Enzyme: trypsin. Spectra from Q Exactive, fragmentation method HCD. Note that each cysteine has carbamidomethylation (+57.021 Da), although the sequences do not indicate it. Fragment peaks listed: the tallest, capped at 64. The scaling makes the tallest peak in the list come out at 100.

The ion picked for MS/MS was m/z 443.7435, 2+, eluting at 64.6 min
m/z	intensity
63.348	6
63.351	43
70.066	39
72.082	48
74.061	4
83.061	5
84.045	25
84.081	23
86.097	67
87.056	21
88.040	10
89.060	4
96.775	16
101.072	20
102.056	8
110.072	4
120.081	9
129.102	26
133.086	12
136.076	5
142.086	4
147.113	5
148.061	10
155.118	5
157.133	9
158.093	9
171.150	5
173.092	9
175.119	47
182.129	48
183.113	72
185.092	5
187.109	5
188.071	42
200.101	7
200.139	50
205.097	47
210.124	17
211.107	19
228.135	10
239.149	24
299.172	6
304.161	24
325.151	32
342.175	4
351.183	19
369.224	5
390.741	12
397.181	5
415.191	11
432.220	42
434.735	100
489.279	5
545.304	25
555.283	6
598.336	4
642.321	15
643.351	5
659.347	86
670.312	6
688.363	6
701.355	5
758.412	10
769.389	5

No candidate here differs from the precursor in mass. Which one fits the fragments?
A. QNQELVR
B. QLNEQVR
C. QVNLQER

Best fit: C

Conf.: 99%
Fragment annotation:
parent-18(2+) 434.735
y5 659.347
imm L/I 86.097
a2 200.139
imm V 72.082
y1 175.119
y3 432.220
b3-17 325.151
y4 545.304
imm E-18 84.045
y2 304.161
imm N 87.056
a1 101.072
b2-17 211.107
b2-18 210.124
y5-17 642.321
y3-17 415.191
y6 758.412
b2 228.135
y1-17 158.093
imm E 102.056
b3 342.175